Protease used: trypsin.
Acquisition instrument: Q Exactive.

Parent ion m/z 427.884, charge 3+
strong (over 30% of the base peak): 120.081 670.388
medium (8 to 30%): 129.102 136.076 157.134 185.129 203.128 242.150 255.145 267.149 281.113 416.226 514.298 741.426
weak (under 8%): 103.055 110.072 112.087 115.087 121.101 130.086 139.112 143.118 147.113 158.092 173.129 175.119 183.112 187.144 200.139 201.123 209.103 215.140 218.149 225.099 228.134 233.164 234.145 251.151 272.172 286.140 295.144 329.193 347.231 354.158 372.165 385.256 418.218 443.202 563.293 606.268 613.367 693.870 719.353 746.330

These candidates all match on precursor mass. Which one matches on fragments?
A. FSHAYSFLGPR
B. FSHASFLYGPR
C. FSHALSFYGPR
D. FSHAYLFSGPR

FSHAYLFSGPR, candidate D. How many b and y ions does each candidate match? 6 for A, 5 for B, 5 for C and 9 for D.

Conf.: confident
Explained peaks: 110.072 = H immonium, 112.087 = R-NH3 immonium, 120.081 = F immonium, 136.076 = Y immonium, 158.092 = y1-NH3+, 175.119 = y1+, 209.103 = internal-HA, 225.099 = internal-SH, 255.145 = y2-NH3+, 272.172 = y2+, 329.193 = y3+, 354.158 = b3-H2O+, 372.165 = b3+, 416.226 = y4+, 443.202 = b4+, 563.293 = y5+, 606.268 = b5+, 719.353 = b6+